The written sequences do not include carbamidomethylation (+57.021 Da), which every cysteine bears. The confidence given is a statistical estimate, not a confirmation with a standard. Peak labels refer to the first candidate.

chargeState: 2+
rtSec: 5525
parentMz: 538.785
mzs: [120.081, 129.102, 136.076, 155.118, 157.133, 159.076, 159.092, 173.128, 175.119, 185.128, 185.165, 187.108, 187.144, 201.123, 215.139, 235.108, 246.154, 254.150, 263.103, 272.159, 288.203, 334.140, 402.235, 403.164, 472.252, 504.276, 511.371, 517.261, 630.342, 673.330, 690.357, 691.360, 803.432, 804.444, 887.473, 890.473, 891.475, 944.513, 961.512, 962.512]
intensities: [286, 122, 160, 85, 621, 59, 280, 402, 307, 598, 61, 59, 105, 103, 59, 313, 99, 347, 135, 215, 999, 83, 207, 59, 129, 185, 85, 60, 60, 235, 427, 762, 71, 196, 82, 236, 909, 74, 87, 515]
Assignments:
a(2)+	235.108
Imm-F	120.081
y(4)+	402.235
b(2)+	263.103
y(1)-H2O+	129.102
b(3)+	334.140
y(9)-NH3+	944.513
y(5)+	517.261
y(6)+	630.342
y(2)-NH3+	187.108
Ranking: {"DFALLDPTGK": "90%"}
Mods: none | Elemental formula: C49H77N11O16 | Monoisotopic mass: 1075.5550 Da | Bond coverage: 5 of 9 | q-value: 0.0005 | Source protein: Cytochrome oxidase assembly protein, Sco1/SenC family (sco2, Q1LRR9) | Order taken from the database: D1-F2, P7-K10
Looks chimeric with: IASIWTDLR [z=2] - y(1)+ 175.119, b(2)+ 185.128, b(3)+ 272.159, y(2)+ 288.203, y(4)+ 504.276, y(5)+ 690.357, y(7)+ 890.473, y(8)+ 961.512

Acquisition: Derived from Cupriavidus metallidurans CH34. Conditions of this sample: medium: Tris-buffered mineral salt medium with sodium gluconate. Peptides were generated by digestion with trypsin. Fragmentation was carried out by HCD, with Orbitrap Exploris 480 as the instrument.